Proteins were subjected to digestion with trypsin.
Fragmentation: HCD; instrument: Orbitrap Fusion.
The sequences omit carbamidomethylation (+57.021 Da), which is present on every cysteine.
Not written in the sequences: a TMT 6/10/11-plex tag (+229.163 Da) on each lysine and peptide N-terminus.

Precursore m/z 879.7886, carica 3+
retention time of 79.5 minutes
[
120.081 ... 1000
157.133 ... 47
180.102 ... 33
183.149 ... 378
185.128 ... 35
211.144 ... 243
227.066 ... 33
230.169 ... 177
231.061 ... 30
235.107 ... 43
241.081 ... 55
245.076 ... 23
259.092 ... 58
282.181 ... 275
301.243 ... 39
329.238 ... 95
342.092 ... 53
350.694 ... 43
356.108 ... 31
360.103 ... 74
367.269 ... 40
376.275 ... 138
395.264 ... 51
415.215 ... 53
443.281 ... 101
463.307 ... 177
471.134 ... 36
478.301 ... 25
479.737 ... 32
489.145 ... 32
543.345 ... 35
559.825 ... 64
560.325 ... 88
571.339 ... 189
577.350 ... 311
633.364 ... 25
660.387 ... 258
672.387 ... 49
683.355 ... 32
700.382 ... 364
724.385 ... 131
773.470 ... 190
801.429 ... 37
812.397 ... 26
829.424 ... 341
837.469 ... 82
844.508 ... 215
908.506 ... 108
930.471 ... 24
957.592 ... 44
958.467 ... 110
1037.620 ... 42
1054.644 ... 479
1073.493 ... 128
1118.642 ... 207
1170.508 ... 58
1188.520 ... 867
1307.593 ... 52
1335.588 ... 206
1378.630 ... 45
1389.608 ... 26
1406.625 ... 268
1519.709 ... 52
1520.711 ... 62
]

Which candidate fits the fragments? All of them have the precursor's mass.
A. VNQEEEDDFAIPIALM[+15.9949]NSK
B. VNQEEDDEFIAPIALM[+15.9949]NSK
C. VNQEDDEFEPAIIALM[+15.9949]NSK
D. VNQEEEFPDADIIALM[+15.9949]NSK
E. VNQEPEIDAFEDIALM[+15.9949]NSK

It's A: VNQEEEDDFAIPIALM[+15.9949]NSK.

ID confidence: 99%
Peak identities: imm F 120.081, internal-AI-CO 157.133, internal-IP-CO 183.149, internal-AI 185.128, internal-IP 211.144, internal-ED-H2O 227.066, intact tag 230.169, internal-DD 231.061, internal-EE-H2O 241.081, internal-ED 245.076, internal-EE 259.092, internal-AIP 282.181, a1 301.243, b1 329.238, internal-EDD-H2O 342.092, internal-EDD 360.103, y1 376.275, internal-AIPI 395.264, b2 443.281, y2 463.307, internal-EEDD 489.145, a3 543.345, y8^2 559.825, y3-NH3 560.325, b3 571.339, y3 577.350, y4-CH4SO 660.387, a4 672.387, b4-NH3 683.355, b4 700.382, y4 724.385, y5-CH4SO 773.470, a5 801.429, b5-NH3 812.397, b5 829.424, y5 837.469, y6-CH4SO 844.508, y6 908.506, a6 930.471, y7-CH4SO 957.592, b6 958.467, y8-CH4SO 1054.644, b7 1073.493, y8 1118.642, b8-H2O 1170.508, b8 1188.520, a9 1307.593, b9 1335.588, a10 1378.630, b10-NH3 1389.608, b10 1406.625, b11 1519.709, b11 isotope 1520.711